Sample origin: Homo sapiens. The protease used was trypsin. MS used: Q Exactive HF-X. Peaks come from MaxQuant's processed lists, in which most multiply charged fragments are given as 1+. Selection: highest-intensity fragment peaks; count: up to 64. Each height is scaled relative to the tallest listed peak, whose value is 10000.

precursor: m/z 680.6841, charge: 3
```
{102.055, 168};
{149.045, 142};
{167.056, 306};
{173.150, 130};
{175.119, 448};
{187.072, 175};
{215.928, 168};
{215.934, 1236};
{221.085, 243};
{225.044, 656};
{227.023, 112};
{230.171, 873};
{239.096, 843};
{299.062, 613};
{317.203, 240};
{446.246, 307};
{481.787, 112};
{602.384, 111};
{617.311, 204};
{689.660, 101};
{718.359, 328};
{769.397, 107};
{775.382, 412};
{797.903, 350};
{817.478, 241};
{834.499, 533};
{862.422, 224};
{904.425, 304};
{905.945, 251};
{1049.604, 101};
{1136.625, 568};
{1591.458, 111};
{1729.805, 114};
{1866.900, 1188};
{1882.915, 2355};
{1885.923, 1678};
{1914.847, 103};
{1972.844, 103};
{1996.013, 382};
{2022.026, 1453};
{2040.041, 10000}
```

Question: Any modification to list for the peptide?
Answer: Yes, modified as follows: a TMT 6/10/11-plex tag on the N-terminus and a TMT 6/10/11-plex tag on K16.

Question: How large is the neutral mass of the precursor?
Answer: 2039.030 Da [(m/z − 1.00728) × 3].

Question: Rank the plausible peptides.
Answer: (+229.16)-SEGGGTGESSQGGTSK(+229.16)R
Conf.: high, 99%

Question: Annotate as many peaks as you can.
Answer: imm(E) (102.055), y_1 (175.119), whole tag (230.171), b_1 (317.203), b_2 (446.246), y_7^2+ (481.787), y_3-17 (602.384), b_5 (617.311), b_6 (718.359), y_14^2+ (769.397), b_7 (775.382), y_15^2+ (797.903), y_6-17 (817.478), y_6 (834.499), y_16^2+ (862.422), b_8 (904.425), y_8 (1049.604), y_9 (1136.625), precursor (2040.041)

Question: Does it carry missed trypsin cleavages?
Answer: Missed sites: 1, after K16.